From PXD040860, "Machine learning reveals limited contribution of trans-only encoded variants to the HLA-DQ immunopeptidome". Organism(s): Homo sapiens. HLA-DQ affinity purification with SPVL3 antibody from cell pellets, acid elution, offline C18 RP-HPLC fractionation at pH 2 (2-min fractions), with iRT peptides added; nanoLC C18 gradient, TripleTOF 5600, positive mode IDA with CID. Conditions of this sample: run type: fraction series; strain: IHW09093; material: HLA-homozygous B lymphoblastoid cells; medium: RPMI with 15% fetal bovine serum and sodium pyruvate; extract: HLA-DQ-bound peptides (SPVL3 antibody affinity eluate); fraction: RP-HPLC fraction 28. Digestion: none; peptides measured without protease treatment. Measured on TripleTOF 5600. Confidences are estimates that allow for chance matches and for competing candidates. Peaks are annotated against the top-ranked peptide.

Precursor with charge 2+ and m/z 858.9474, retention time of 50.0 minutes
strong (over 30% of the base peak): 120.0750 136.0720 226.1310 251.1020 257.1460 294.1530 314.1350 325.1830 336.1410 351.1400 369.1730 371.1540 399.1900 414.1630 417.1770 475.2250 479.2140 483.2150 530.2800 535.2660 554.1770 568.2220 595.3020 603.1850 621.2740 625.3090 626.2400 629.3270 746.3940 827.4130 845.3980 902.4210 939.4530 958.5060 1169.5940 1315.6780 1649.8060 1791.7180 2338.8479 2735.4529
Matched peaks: y5 at 530.2800, b4 at 369.1730, b6 +FL at 629.3270, b8 +SE at 845.3980, b9 +L at 958.5060, b12 +TQQ at 1315.6780, b3-H2O at 294.1530, b8-H2O at 827.4130, b11-H2O at 1169.5940, internal-PDGF at 417.1770
Sequences that fit:
#1 VPDGFLSELTQQLAQA (good, 90%)
Modified residues: none
Calculated mass: 1715.8730 Da
Precursor mass error: +4.2 ppm
Matched intensity: 29%
Bond coverage: 6 of 15
Protein's organism: Homo sapiens
Precursor neutral mass: 1715.880 Da
Residues whose order the peaks leave open: V1-G4, F5-L6, S7-E8, T10-Q11, L13-A16